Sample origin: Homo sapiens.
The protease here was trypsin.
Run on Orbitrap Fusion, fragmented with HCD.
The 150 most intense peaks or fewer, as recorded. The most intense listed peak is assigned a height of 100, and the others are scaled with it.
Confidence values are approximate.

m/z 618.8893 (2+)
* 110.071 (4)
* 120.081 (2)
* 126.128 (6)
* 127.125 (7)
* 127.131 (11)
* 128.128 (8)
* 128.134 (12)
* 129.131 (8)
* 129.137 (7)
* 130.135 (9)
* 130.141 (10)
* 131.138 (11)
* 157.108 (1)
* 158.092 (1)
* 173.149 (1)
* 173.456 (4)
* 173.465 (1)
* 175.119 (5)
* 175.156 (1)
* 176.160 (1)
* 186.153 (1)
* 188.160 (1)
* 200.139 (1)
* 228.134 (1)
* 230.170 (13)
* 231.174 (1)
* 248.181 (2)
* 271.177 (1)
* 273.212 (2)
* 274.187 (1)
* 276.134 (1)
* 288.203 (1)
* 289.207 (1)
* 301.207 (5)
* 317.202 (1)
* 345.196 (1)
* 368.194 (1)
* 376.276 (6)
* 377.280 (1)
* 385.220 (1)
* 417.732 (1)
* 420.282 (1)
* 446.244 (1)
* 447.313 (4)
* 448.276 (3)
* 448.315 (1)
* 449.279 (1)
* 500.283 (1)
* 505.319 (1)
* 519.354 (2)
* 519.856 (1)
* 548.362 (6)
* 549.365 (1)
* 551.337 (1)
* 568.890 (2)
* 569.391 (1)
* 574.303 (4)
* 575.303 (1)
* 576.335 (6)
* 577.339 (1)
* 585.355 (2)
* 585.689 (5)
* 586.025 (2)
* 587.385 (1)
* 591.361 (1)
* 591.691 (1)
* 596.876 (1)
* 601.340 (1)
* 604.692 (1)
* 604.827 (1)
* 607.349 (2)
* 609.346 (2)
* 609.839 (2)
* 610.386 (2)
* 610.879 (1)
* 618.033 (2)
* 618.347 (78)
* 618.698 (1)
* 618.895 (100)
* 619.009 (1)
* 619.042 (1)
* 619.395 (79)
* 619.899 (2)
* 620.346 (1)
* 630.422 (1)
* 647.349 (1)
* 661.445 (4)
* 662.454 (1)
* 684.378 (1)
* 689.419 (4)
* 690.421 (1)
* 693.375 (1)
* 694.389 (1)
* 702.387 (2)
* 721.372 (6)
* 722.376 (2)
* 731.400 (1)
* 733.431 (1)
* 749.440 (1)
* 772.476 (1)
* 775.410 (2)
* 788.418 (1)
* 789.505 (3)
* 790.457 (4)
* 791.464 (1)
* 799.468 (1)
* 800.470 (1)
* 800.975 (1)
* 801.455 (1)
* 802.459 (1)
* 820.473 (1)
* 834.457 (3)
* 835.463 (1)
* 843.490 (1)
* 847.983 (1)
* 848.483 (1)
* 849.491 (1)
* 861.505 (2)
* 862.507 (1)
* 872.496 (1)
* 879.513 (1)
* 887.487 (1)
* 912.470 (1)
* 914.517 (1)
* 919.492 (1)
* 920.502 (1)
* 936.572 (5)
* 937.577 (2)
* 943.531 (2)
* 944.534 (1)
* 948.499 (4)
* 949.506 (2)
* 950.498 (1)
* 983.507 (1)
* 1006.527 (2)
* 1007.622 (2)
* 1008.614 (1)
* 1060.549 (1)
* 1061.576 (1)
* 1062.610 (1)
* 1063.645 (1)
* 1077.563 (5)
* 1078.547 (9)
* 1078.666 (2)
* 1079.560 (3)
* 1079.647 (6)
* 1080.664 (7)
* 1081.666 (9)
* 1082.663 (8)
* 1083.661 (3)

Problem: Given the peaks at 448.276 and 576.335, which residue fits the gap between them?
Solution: The peaks are 128.059 apart, matching glutamine (Q) with residue mass 128.059.

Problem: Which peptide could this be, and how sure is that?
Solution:
#1 (tmt)-AFQITAK(tmt), very strong, 99%

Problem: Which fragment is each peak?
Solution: 120.081 is imm F, 126.128 is reporter ion, 127.125 is reporter ion, 127.131 is reporter ion, 128.128 is reporter ion, 128.134 is reporter ion, 129.131 is reporter ion, 129.137 is reporter ion, 130.135 is reporter ion, 130.141 is reporter ion, 131.138 is reporter ion, 230.170 is intact tag, 231.174 is intact tag+i, 273.212 is a1, 301.207 is b1, 376.276 is y1, 377.280 is y1+i, 420.282 is a2, 447.313 is y2, 448.276 is b2, 448.315 is y2+i, 449.279 is b2+i, 548.362 is y3, 549.365 is y3+i, 576.335 is b3, 577.339 is b3+i, 661.445 is y4, 662.454 is y4+i, 689.419 is b4, 690.421 is b4+i, 772.476 is y5-NH3, 789.505 is y5, 843.490 is b6-H2O, 861.505 is b6, 862.507 is b6+i, 936.572 is y6, 937.577 is y6+i
Probably mixed in: (tmt)-ELETVAAHQFPEVR/3 at m/z 619.00, with 175.119 is y1, 274.187 is y2, 500.283 is y4, 601.340 is b3, 647.349 is y5, 702.387 is b4, 775.410 is y6, 801.455 is b5, 872.496 is b6, 912.470 is y7, 943.531 is b7, 983.507 is y8